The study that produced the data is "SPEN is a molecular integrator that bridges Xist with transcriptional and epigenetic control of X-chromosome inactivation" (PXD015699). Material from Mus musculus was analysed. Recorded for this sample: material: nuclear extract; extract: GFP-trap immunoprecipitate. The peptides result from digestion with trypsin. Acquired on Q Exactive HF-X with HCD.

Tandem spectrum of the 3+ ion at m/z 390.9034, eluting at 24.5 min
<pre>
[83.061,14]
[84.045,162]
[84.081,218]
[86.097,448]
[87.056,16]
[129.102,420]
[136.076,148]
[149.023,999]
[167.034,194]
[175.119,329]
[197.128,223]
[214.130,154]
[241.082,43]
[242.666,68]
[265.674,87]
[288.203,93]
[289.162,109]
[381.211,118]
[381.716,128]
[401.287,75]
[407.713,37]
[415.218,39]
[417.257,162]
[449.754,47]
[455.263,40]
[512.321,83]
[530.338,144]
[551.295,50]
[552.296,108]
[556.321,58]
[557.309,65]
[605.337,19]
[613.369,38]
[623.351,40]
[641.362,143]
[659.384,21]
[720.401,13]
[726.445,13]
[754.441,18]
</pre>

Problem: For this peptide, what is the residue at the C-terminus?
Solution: R, that is, arginine.

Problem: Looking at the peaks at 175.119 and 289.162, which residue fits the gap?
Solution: A difference of 114.043 is observed; it matches asparagine (N), residue mass 114.043.

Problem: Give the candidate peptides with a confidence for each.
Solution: IREIELKNR
Probability correct: 0.99

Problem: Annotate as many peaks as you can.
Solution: 175.119 [y(1) +R], 289.162 [y(2) +N], 417.257 [y(3) +K], 530.338 [y(4) +L], 265.674 [y(4)²⁺], 659.384 [y(5) +E], 512.321 [b(4)], 641.362 [b(5) +E], 754.441 [b(6) +L], 623.351 [b(5)-H2O], 613.369 [a(5)], 84.045 [imm E-H2O], 84.081 [imm K-NH3], 86.097 [imm L/I], 87.056 [imm N]

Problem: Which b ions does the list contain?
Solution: b4, b5 and b6.

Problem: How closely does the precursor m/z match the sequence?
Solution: The calculated m/z is 390.9033, so the error is +0.3 ppm.

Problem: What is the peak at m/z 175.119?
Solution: Ion y(1) is the peak at m/z 175.119: the last residue (R), charge 1+.